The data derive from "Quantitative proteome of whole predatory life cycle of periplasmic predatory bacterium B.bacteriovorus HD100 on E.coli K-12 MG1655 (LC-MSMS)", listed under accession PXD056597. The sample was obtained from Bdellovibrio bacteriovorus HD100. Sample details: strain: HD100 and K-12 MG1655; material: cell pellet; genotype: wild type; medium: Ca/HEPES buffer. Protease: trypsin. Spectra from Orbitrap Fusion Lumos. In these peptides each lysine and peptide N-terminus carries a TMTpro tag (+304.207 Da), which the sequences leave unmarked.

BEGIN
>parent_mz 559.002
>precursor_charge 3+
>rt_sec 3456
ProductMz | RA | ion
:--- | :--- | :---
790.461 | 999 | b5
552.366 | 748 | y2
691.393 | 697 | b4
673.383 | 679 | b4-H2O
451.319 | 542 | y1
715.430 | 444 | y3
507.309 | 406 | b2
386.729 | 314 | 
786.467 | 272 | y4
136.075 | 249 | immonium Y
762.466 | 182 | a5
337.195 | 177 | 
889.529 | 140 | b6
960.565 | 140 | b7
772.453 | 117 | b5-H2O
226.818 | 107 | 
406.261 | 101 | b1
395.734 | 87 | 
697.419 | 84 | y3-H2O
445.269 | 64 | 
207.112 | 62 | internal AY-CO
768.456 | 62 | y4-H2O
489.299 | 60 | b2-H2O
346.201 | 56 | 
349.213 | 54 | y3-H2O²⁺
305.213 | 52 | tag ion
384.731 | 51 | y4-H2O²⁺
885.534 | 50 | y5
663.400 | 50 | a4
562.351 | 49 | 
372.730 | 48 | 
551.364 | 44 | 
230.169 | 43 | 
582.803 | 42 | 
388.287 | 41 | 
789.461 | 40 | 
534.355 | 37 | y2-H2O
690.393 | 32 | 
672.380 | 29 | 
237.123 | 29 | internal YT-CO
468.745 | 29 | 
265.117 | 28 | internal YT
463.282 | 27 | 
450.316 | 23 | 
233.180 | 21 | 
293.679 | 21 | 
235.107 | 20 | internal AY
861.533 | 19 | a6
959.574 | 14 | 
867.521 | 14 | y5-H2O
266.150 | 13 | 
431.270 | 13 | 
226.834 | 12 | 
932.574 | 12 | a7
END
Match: TTPSVVAYTK, confident
Mods: only the fixed ones
Explained intensity: 83%
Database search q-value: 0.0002
Protein match: Chaperone protein DnaK (dnaK, Q6MNF8)
Location: 35-44
Precursor neutral mass: 1673.984 Da
Order not fixed by the main ion series: P3-S4